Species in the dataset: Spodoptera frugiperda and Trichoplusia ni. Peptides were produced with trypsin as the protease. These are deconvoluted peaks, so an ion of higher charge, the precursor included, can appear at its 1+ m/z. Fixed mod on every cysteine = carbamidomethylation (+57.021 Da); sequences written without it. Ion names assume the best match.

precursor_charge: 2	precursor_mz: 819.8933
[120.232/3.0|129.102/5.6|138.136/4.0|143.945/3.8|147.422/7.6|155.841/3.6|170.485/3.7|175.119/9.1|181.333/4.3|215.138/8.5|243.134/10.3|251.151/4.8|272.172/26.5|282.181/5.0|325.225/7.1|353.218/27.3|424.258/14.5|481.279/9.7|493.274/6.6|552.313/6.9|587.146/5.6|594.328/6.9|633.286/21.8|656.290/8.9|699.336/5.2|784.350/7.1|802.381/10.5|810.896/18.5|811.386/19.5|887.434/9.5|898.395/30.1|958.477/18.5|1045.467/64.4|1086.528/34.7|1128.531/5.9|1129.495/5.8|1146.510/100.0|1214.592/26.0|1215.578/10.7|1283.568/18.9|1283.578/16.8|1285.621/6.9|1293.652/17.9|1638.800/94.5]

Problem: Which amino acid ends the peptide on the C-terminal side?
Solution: Arginine (R)

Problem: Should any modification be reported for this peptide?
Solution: No, there is none to report.

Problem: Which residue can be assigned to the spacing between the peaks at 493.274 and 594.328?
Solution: The spacing comes out at 101.054. That corresponds to threonine (T), residue mass 101.048.

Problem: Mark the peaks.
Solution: 175.119 y1 | 272.172 y2 | 656.290 y5 | 784.350 y6 | 898.395 y7 | 1045.467 y8 | 1146.510 y9 | 1283.568 y10 | 243.134 b2 | 493.274 b4 | 594.328 b5 | 1129.495 y9-NH3 | 633.286 y10-H2O^2+ | 215.138 a2 | 810.896 precursor-H2O^2+ | 811.386 precursor-NH3^2+ | 251.151 internal IH

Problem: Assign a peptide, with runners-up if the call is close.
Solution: LEIHTFNQSCHPR (prob. 0.99)

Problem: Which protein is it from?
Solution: UTP--glucose-1-phosphate uridylyltransferase (LOC113501660, A0A7E5WD39, Trichoplusia ni), residues 195 to 207.

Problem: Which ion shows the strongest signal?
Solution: m/z: 1146.510 | Ion: y9 | Description: the last 9 residues (TFNQSCHPR), charge 1+

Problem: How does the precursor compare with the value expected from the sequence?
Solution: theoretical_mz=819.8939; error=-0.7 ppm.